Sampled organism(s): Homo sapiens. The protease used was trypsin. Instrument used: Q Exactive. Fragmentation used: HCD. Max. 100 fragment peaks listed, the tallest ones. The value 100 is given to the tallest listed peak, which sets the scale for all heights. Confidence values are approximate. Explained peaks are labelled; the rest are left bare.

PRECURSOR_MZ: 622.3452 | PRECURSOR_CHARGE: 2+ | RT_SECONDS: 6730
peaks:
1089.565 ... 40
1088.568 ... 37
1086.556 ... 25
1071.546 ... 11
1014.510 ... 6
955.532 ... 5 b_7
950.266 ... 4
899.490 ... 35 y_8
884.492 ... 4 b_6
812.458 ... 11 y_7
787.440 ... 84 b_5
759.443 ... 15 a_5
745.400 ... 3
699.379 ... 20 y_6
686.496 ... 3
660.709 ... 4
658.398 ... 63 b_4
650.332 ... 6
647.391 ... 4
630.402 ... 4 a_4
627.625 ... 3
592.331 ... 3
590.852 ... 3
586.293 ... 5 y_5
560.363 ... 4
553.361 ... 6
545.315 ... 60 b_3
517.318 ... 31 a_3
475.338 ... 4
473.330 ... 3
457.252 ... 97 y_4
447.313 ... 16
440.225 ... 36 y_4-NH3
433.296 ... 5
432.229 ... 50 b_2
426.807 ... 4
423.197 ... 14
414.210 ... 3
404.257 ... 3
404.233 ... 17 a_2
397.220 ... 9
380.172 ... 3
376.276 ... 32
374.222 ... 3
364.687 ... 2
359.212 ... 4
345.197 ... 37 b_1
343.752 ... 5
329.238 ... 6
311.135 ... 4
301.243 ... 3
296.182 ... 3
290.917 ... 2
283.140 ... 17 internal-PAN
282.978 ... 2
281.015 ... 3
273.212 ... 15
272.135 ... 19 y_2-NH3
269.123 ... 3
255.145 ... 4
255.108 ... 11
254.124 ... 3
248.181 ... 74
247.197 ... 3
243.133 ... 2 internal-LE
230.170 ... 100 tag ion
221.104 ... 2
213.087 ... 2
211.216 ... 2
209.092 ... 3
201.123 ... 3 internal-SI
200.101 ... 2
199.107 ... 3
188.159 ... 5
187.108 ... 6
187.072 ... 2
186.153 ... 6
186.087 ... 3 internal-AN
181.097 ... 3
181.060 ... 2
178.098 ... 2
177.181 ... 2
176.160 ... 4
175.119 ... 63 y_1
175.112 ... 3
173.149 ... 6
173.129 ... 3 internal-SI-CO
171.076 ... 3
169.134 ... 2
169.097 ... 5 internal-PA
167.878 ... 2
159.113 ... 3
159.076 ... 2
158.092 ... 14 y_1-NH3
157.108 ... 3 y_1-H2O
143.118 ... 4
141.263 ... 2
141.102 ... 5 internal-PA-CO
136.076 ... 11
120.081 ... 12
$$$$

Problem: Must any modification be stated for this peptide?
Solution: Yes. To report: a TMT 6/10/11-plex tag on the N-terminus.

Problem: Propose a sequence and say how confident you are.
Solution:
1) (+229.16)-DSILEPANR (99%)